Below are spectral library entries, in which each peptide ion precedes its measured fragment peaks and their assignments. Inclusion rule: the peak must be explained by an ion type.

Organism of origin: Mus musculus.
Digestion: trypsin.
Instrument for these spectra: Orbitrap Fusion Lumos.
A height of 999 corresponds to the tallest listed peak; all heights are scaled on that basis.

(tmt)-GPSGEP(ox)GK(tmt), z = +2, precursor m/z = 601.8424
157.097 15 PS-CO internal
185.092 16 PS internal
230.170 721 whole tag
242.113 14 PSG internal
259.197 96 a1
287.191 270 b1
371.156 34 PSGE internal
376.275 121 y1
384.244 19 b2
433.297 52 y2
443.281 72 a3
458.750 12 y7²⁺
471.276 90 b3
500.302 31 a4
528.297 109 b4
546.344 999 y3
592.837 62 precursor-H2O²⁺
629.345 341 a5
657.340 480 b5
657.376 32 y4-H2O
675.387 61 y4
732.409 134 y5
770.387 34 b6
799.413 12 a7
801.431 13 y6-H2O
819.440 71 y6
827.409 30 b7
898.482 17 y7-H2O
916.493 237 y7
Conf.: strong, 90%

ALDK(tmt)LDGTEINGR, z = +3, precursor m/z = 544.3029
158.092 90 y1-NH3
175.119 268 y1
230.170 864 whole tag
232.140 84 y2
288.119 75 GTE internal
320.205 73 b4-H2O²⁺
329.157 177 y3-NH3
385.752 238 b5²⁺
403.146 84 DGTE internal
443.265 212 b6²⁺
459.270 459 y4
588.310 282 y5
657.413 821 b4
689.357 176 y6
728.367 103 y7-H2O
746.379 999 y7
752.486 516 b5-H2O
843.396 193 y8-H2O
861.405 976 y8
974.489 190 y9
Conf.: very strong, 99%

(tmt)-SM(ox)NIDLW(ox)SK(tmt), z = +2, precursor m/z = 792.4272
230.169 475 whole tag
289.206 91 a1
317.201 98 b1
376.275 185 y1
400.238 34 b2-CH4SO
463.307 130 y2
514.281 145 b3-CH4SO
627.366 84 b4-CH4SO
647.370 302 y3-H2O
665.381 74 y3
742.392 512 b5-CH4SO
760.428 999 precursor-CH4SO²⁺
778.465 194 y4
806.388 68 b5
855.475 156 b6-CH4SO
893.495 101 y5
919.474 60 b6
1006.581 36 y6
1057.551 43 b7-CH4SO
1120.615 38 y7
1203.649 53 y8-CH4SO
Conf.: strong, 90%

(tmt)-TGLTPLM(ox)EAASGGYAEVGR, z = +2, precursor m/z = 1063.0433
175.118 95 y1
230.170 632 whole tag
331.207 138 y3
388.238 281 b2
460.250 88 y4
473.327 269 a3
501.323 373 b3
574.376 240 a4
584.359 85 b4-H2O
602.371 361 b4
812.507 163 b6
895.423 152 y9
1031.043 999 precursor-CH4SO²⁺
1037.500 175 y11
1095.626 126 b9-CH4SO
1249.581 187 y13-CH4SO
1459.717 484 y15-CH4SO
Conf.: very strong, 99%

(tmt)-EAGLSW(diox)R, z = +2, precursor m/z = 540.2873
112.087 102 Imm-R-NH3
158.092 223 y1-NH3
175.118 495 y1
230.170 999 whole tag
242.150 74 AGL internal
278.113 77 SW(diox)-CO internal
306.108 117 SW(diox) internal
331.217 336 a1
359.212 486 b1
376.161 875 y2-NH3
393.187 44 y2
402.255 101 a2
430.249 236 b2
459.276 48 a3
463.192 127 y3-NH3
480.220 75 y3
487.270 886 b3
531.281 157 precursor-H2O²⁺
572.359 399 a4
600.354 678 b4
633.297 73 y5-NH3
650.325 182 y5
659.391 165 a5
687.386 384 b5
721.362 876 y6
Conf.: strong, 90%